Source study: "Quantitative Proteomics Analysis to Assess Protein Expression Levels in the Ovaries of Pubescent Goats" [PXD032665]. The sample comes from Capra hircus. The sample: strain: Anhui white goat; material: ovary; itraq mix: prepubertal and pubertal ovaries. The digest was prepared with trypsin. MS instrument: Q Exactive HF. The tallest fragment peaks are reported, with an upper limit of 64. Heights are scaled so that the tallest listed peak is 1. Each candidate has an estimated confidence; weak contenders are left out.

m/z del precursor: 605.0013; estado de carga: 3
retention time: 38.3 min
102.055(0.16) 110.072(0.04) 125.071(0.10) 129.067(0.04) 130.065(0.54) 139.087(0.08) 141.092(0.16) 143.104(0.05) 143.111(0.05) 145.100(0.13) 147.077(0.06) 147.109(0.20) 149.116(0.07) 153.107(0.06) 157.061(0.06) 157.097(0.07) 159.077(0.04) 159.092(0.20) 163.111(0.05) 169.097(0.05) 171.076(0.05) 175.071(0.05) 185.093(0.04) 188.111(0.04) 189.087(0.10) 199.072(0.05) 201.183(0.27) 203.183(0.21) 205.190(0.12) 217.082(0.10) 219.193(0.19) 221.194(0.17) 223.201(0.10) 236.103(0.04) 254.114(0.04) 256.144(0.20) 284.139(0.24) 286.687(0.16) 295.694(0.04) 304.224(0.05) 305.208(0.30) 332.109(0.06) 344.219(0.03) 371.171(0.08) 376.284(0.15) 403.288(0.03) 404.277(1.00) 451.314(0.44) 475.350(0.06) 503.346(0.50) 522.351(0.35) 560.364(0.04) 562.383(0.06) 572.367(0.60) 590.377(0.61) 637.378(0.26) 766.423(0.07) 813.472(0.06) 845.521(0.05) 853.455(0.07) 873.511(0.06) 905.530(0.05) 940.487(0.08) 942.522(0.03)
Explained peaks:
- 102.06: E immonium
- 147.08: SS-CO internal
- 157.06: SS-H2O internal
- 157.10: SP-CO internal
- 159.09: W immonium
- 175.07: SS internal
- 185.09: SP internal
- 189.09: SE-CO internal
- 199.07: SE-H2O internal
- 217.08: SE internal
- 256.14: PW-CO internal
- 284.14: PW internal
- 305.21: cleaved tag
- 332.11: SED internal
- 371.17: SPW internal
- 376.28: a(1)
- 404.28: b(1)
- 451.31: y(1)
- 475.35: a(2)
- 503.35: b(2)
- 522.35: y(2)
- 562.38: a(3)
- 572.37: b(3)-H2O
- 590.38: b(3)
- 637.38: y(3)
- 766.42: y(4)
- 853.46: y(5)
- 873.51: b(5)
- 940.49: y(6)
- 942.52: b(6)-H2O
Possible sequences:
  (+304.21)-VVSPWSSEDAK(+304.21) (0.99)
Precursor error: -3.2 ppm | Precursor neutral mass: 1811.982 Da